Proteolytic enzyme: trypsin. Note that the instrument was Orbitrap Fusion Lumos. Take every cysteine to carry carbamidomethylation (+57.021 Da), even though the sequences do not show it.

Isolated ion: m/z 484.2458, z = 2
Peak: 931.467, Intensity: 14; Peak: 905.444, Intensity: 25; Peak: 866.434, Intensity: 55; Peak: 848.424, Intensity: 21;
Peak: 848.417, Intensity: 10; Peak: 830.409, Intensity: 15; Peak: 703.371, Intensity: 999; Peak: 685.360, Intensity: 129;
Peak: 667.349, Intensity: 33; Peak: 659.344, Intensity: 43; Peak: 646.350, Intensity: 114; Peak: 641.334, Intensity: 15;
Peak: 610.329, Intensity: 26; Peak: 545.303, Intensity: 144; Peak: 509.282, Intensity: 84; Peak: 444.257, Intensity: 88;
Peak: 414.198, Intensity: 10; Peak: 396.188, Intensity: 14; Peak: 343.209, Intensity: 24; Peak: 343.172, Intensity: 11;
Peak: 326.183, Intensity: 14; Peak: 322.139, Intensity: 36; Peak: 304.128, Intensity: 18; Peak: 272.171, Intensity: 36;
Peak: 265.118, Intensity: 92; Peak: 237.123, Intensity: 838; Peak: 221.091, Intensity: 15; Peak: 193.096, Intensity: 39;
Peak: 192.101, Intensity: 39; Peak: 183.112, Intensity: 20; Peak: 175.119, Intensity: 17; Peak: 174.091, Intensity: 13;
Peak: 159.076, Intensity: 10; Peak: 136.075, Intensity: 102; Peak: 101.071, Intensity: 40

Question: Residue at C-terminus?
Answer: It is arginine (R).

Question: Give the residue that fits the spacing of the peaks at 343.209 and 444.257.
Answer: It works out to 101.048, which fits threonine (T) (residue mass 101.048).

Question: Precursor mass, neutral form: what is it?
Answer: The value is 966.477 Da, the product of (m/z − 1.00728) and 2.

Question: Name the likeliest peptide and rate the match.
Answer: TYGTTTAPR, 0.99

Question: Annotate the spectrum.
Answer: 703.371 (y7), 237.123 (a2), 545.303 (y5), 685.360 (y7-H2O), 646.350 (y6), 136.075 (imm(Y)), 265.118 (b2), 444.257 (y4), 866.434 (y8), 193.096 (int YG-CO), 272.171 (y2), 322.139 (b3), 343.209 (y3), 848.424 (y8-H2O), 304.128 (b3-H2O), 175.119 (y1), 221.091 (int YG), 326.183 (y3-NH3), 159.076 (int GT)

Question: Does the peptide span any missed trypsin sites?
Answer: Missed sites: 0.